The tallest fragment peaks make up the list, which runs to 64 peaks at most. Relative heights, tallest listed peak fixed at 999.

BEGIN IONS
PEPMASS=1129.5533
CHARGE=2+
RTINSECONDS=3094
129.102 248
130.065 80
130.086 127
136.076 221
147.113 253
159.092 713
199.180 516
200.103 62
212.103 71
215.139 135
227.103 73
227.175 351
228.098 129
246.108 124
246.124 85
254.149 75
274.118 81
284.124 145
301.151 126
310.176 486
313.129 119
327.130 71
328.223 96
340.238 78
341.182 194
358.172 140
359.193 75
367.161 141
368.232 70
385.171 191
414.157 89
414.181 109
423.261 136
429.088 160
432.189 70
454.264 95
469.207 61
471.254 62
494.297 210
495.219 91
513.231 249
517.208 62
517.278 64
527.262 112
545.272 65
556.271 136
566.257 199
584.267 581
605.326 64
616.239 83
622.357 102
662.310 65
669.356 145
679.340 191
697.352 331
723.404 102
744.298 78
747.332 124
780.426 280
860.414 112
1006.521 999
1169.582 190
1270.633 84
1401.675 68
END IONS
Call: ILTGSWSDQTYPEGTQAIYK
Conf.: high
Other possibilities: none
Calculated monoisotopic mass: 2257.0903 Da; Share of listed intensity explained: 71%; Bonds covered: 13 of 19; Protein match: Complement factor H (CFH, P08603); Protein positions: 32-51; Taxon: Homo sapiens; Order not fixed by the main ion series: G4-D8, P12-E13
Explained peaks:
ion	m/z
y9	1006.521
immonium W	159.092
int. PEGTQA	584.267
a2	199.180
y2	310.176
b2	227.175
y7	780.426
y1	147.113
int. PEGTQ	513.231
y1-H2O	129.102
immonium Y	136.076
y4	494.297
int. PEGT	385.171
y10	1169.582
int. PEG	284.124
int. GTQA	358.172
y3	423.261
int. LT	215.139
int. TGS-H2O	228.098
y1-NH3	130.086
int. TQA	301.151
int. TGS	246.108
b8	860.414
y6	723.404
y5	622.357
b3	328.223
b5-H2O	454.264
int. SW-CO	246.124
y11	1270.633
int. SW	274.118
int. LTGS	359.193
int. PE	227.103
int. TGSW	432.189
y5-NH3	605.326
int. WSDQ	517.208
int. QA	200.103

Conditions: This one is from Homo sapiens. Sample conditions: clinical group: histologically normal; time: adult; material: monocytes; extract: SDS-PAGE gel protein fractionation; method: gel fractionation, LTQ Orbitrap Velos; fraction: 16. The spectra were recorded with HCD fragmentation.